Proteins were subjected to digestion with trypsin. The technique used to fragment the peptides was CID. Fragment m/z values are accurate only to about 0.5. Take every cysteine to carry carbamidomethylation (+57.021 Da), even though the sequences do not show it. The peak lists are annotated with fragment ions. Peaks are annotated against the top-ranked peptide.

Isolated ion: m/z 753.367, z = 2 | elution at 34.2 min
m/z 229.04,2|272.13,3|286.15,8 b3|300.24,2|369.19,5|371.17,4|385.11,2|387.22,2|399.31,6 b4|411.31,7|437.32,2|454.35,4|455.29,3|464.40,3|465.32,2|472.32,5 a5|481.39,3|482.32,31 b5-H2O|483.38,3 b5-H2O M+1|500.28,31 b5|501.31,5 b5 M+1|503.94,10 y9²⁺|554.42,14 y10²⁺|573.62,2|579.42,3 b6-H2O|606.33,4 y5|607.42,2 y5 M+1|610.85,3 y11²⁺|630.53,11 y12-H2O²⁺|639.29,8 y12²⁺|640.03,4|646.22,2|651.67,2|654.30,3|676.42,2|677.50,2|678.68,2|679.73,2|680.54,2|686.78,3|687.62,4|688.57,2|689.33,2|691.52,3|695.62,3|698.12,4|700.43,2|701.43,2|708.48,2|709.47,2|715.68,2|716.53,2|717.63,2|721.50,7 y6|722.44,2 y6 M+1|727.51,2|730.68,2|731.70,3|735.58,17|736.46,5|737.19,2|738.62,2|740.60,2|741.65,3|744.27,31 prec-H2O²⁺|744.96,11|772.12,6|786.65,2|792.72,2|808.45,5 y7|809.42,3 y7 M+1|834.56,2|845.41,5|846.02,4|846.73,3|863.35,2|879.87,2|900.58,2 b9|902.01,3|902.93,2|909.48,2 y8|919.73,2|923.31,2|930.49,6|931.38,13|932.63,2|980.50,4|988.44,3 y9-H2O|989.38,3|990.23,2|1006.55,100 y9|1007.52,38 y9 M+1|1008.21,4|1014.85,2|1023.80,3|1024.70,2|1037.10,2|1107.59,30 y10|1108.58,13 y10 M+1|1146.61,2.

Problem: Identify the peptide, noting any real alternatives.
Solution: DLGLTPTSDGNM[Oxidation]IR (confidence 0.99)

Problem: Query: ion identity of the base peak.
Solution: Peak m/z 1006.55 -> y9: the last 9 residues (PTSDGNMIR), charge 1+.